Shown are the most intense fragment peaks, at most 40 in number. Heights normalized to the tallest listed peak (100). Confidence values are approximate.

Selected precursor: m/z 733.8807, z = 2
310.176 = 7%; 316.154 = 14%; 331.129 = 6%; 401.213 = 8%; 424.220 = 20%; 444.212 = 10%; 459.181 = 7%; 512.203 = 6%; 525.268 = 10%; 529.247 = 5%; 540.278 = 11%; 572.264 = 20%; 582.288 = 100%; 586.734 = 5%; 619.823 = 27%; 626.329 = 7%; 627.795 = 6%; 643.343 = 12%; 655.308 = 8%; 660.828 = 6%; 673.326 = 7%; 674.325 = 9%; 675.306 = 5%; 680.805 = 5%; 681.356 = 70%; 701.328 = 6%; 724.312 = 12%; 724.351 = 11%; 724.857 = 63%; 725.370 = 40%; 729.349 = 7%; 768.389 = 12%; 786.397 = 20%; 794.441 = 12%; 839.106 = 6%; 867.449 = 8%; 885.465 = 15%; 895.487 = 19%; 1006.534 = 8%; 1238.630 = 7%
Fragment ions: y_2 (310.176); y_3 (424.220); y_4 (525.268); y_5 (582.288); y_6 (681.356); y_7 (794.441); y_8 (895.487); y_12 (1238.630); y_12++ (619.823); b_3 (316.154); b_5 (444.212); b_6 (572.264); b_7 (673.326); b_8 (786.397); b_9 (885.465); b_13++ (643.343); y_9-NH3 (1006.534); b_7-H2O (655.308); b_8-H2O (768.389); b_9-H2O (867.449); precursor-NH3++ (725.370); internal-GTNK (401.213)
Interpretation: IDSGAQTIVGTNKY
Confidence in the match: 99%
Formula: C63H103N17O23
Error: +3.8 ppm
Explained intensity: 71%
Neutral mass: 1465.747 Da
Termini: one end was not made by the enzyme
Order not shown by the fragments: I1-D2, G4-A5

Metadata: Protease for the digest: trypsin. The instrument was timsTOF Pro.